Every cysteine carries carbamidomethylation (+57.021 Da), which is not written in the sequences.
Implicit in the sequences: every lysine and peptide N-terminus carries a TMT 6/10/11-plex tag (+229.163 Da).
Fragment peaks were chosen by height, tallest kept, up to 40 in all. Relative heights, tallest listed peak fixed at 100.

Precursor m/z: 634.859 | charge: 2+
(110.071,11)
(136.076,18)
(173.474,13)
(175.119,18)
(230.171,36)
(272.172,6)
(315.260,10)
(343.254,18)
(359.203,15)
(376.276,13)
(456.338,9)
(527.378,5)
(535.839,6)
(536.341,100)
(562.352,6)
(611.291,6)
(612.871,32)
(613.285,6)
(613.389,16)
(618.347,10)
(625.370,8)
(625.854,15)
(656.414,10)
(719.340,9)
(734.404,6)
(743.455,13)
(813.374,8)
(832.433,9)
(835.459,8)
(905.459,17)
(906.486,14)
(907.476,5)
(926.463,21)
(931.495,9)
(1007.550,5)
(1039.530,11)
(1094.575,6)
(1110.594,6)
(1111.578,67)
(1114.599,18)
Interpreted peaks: y1 +R 175.12; y5 613.29; y7 +AE 813.37; y8 +L 926.46; b1 +L 343.25; b2 +L 456.34; b3 +A 527.38; b4 +E 656.41; b5 +S 743.46; b7 +YT 1007.55; b8 +S 1094.58; a1 315.26; precursor-H2O 2+ 625.85; Y immonium 136.08; whole tag 230.17
Candidates:
#1 LLAESYTSR, 99%
Mods: only the fixed ones
Chemical formula: C53[13C]4H94N13[15N]O18
Explained intensity: 32%
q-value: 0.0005
Protein: Mg-protoporphyrin IX chelatase (CHLRE_05g242000v5, A8I531)
Residues: 589-597
Organism: Chlamydomonas reinhardtii
Residues whose order the peaks leave open: Y6-T7

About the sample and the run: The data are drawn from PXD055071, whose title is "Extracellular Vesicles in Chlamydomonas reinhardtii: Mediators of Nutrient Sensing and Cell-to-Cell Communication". Organism: Chlamydomonas reinhardtii. Cells grown in TAP or nitrogen-free TAP under continuous light at 25 °C; extracellular vesicles isolated from culture medium and proteins analysed by LC-MS/MS on an Orbitrap Fusion. Experimental condition: material: extracellular vesicles from culture medium. Digestion of the proteins employed trypsin. Fragmentation by HCD; spectra measured on Orbitrap Fusion.